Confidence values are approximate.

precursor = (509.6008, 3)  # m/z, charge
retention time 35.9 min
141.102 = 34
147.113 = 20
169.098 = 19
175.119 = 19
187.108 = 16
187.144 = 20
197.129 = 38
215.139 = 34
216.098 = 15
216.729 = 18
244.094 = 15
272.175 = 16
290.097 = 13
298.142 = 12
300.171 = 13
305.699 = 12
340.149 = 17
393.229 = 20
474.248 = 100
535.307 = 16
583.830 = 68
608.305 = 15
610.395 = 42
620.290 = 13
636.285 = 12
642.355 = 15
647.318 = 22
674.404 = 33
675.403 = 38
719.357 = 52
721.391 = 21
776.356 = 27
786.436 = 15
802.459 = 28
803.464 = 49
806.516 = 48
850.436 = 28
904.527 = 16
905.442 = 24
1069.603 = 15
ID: NESDM[Oxidation]KPVPIVGPK
P(correct): 0.90
Competing matches: none
Elemental formula: C66H111N17O22S
Share of listed intensity explained: 16%
Bond coverage: 4 of 13
Protein: Saccharopine dehydrogenase-like oxidoreductase (SCCPDH, Q3T067)
Measured neutral mass: 1525.781 Da
Residues whose order the peaks leave open: N1-E2, S3-K6, P7-V8, P9-P13
Matched peaks: 147.11: y1; 610.40: y6; 305.70: y6(2+); 806.52: y8; 642.36: y12(2+); 244.09: b2; 216.10: a2
Another precursor seems to contribute: APEIM[Oxidation]LNSK (2+), giving 169.10: b2; 298.14: b3; 608.31: y5; 721.39: y6; 850.44: y7

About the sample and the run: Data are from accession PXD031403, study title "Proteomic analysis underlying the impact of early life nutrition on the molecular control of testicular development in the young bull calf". Taxonomy: Bos taurus. The sample: material: testes parenchyma. Proteolytic enzyme: trypsin. Acquisition details: instrument Q Exactive, fragmentation HCD.